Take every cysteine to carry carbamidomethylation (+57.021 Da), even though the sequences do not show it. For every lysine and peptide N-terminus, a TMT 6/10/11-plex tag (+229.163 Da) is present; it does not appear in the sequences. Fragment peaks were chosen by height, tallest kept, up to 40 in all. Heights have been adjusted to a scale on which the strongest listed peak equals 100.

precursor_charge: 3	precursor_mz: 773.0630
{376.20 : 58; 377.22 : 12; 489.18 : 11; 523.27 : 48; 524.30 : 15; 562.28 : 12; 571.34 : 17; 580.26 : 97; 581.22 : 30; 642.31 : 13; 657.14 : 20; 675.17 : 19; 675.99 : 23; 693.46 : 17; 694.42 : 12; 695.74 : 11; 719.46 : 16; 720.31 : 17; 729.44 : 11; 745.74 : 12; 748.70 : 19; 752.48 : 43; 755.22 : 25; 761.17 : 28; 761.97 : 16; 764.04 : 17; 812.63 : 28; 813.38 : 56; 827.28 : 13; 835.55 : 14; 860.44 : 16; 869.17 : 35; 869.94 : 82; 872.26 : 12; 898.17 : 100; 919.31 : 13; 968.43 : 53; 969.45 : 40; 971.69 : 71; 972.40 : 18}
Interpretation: ALYDFEPEN[Deamidated]EGELGFK
Conf.: fair
Identified fragments:
m/z 376.20: y(1)
m/z 523.27: y(2)
m/z 580.26: y(3)
m/z 693.46: y(4)
m/z 813.38: y(12)^2+
m/z 968.43: b(6)
m/z 720.31: b(10)^2+
m/z 869.17: b(13)^2+
m/z 898.17: b(14)^2+
m/z 971.69: b(15)^2+
m/z 860.44: b(13)-18^2+
m/z 562.28: y(8)^2+ or y(3)-18
m/z 377.22: y(1) 13C
m/z 524.30: y(2) 13C
m/z 581.22: y(3) 13C
m/z 969.45: b(6) 13C

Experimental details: Biological source: Homo sapiens. Protease for the digest: trypsin. Instrument: Orbitrap Fusion, CID. Fragment masses are of low resolution, good to about 0.5 m/z.